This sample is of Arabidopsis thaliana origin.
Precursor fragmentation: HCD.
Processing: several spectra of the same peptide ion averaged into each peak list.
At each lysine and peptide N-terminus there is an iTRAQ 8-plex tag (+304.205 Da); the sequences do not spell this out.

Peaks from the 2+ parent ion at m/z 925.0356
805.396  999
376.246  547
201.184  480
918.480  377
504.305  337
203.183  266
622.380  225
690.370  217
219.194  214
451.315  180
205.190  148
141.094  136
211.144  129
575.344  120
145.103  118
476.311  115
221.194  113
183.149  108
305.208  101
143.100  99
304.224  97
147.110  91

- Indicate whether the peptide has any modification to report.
  No, nothing to report.

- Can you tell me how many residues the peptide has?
  Residues: 12.

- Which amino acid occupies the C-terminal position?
  That is lysine (K).

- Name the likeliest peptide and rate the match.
  AQADDLPLVGNK (99%)

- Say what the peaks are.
    805.396 b5+
  376.246 b1+
  918.480 b6+
  504.305 b2+
  622.380 y3+
  690.370 b4+
  451.315 y1+
  211.144 internal-LP
  575.344 b3+
  476.311 a2+
  183.149 internal-LP-CO
  305.208 intact tag

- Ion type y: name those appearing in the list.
  y1 and y3.

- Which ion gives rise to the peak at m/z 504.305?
  Assignment for m/z 504.305: b2+, i.e. the first 2 residues (AQ), charge 1+.